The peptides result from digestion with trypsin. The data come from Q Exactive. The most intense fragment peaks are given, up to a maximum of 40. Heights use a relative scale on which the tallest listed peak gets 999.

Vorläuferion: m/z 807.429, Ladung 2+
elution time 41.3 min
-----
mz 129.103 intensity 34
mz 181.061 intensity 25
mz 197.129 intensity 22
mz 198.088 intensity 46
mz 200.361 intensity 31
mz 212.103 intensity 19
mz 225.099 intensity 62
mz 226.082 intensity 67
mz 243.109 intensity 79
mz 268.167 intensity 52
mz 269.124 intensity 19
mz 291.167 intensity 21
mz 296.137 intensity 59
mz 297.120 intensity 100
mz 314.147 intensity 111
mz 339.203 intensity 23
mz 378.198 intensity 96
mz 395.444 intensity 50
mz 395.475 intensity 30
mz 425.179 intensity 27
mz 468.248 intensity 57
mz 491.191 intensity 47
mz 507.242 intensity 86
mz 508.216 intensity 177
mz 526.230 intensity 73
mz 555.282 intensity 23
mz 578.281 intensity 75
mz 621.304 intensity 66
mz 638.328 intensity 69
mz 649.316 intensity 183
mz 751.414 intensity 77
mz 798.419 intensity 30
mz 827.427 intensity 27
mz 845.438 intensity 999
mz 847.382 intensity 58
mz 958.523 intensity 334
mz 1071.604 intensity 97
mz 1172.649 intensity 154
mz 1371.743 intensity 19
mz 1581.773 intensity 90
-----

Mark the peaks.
[(291.167, "y3"), (378.198, "y4"), (507.242, "y5"), (578.281, "y6"), (649.316, "y7"), (845.438, "y9"), (958.523, "y10"), (1071.604, "y11"), (1172.649, "y12"), (1371.743, "y14"), (243.109, "b2"), (314.147, "b3"), (129.103, "y1-H2O"), (827.427, "y9-H2O"), (225.099, "b2-H2O"), (226.082, "b2-NH3"), (296.137, "b3-H2O"), (297.120, "b3-NH3"), (425.179, "b4-NH3"), (526.230, "b5-NH3"), (638.328, "b6-H2O"), (751.414, "b7-H2O"), (798.419, "p-H2O++"), (197.129, "internal-PV"), (268.167, "internal-PVA"), (339.203, "internal-PVAA"), (468.248, "internal-PVAAE"), (555.282, "internal-PVAAES")]

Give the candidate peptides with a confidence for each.
QNAQTIIPVAAESSGK
Confidence: 0.99
Other candidates: none in contention

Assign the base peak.
Peak at m/z 845.438, assigned y9: the last 9 residues (PVAAESSGK), charge 1+.

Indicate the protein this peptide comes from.
Pallilysin-related adhesin (FUT82_08340, A0AAE6IU58, Treponema phagedenis), residues 35 to 50 (not unique: other genes encoding it, 1).